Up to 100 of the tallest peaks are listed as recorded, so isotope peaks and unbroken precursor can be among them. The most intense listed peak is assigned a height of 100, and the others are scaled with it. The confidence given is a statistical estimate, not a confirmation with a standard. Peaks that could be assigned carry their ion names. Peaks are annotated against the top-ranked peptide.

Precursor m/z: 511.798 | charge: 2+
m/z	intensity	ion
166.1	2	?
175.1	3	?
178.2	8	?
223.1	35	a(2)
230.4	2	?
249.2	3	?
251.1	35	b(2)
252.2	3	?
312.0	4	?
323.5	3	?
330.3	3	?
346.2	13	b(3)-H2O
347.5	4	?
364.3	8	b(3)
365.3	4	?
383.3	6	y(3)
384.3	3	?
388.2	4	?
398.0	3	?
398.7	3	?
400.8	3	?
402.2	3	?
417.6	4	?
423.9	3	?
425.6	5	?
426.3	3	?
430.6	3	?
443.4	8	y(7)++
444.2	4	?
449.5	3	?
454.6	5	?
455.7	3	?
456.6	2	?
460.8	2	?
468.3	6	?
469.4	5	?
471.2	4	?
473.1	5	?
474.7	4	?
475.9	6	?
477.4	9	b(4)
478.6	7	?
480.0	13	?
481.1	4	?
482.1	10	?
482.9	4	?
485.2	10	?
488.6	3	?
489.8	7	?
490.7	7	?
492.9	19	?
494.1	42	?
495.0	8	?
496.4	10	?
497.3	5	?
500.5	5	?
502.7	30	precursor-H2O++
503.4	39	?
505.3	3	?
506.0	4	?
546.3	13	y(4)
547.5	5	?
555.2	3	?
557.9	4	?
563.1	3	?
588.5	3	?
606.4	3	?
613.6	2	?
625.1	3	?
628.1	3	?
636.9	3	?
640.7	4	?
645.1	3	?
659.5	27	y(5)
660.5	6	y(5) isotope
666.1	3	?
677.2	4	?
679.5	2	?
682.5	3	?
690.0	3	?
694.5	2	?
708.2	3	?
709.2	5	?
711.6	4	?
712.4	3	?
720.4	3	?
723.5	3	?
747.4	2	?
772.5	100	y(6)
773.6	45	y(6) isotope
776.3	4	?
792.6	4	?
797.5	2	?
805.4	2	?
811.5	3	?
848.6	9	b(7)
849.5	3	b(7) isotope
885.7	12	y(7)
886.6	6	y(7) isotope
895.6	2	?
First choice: HILLYAHR (prob. 99%)
Modified residues: none; Chemical formula: C48H75N15O10; Monoisotopic mass: 1021.5821 Da; Explained intensity: 46%; Bond coverage: 6 of 7; Measured neutral mass: 1021.581 Da

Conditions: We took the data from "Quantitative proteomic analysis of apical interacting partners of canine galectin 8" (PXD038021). Sample: Canis lupus familiaris. Sample details: treatment: GST-galectin 8 pull-down; extract: apical biotinylation and two-step affinity purification. Enzyme: trypsin. Instrument: LTQ Orbitrap Elite; fragmentation: CID. Expect fragment mass errors of up to 0.5 m/z.